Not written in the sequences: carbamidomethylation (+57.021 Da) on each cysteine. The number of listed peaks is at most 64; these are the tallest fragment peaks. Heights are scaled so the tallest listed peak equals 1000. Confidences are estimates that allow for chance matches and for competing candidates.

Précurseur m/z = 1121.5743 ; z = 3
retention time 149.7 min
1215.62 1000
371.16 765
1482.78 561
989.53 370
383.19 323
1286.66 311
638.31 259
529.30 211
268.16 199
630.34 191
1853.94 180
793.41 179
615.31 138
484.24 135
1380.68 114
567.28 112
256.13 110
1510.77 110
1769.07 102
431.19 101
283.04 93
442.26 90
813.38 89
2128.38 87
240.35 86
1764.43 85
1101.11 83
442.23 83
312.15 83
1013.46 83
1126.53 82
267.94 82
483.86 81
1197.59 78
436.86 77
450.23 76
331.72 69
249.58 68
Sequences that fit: {"EAPAVDPFDALASILPSADPVAPEPVYTGPEVK": 0.90}
Mods: none
Molecular formula: C154H236N34O50
Intensity explained: 71%
Bonds covered: 9 of 32
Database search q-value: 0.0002
Source protein: Calpastatin (cast, A0A671UB59)
Measured neutral mass: 3361.701 Da
Stretches of unproven order: E1-A10, L11-L15, P16-D19, P20-V21, P23-E24, P25-V26, G29-K33
Annotation:
int(PSA)	256.13
int(PAV)	268.16
int(VDP)	312.15
int(PSAD)	371.16
int(PAVD)	383.19
int(PFDA)	431.19
b5-H2O	450.23
y5	529.30
int(PSADPV)	567.28
int(PFDALA)	615.31
y6	630.34
y7	793.41
y9	989.53
b10	1013.46
y11	1215.62
y12	1286.66
y14	1482.78
b15	1510.77

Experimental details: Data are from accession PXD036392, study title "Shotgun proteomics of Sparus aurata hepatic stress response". Sampled organism(s): Sparus aurata. Experimental condition: material: liver; trial: net handling; time: 45 days. The peptides come from proteins digested with trypsin. Spectra from Q Exactive.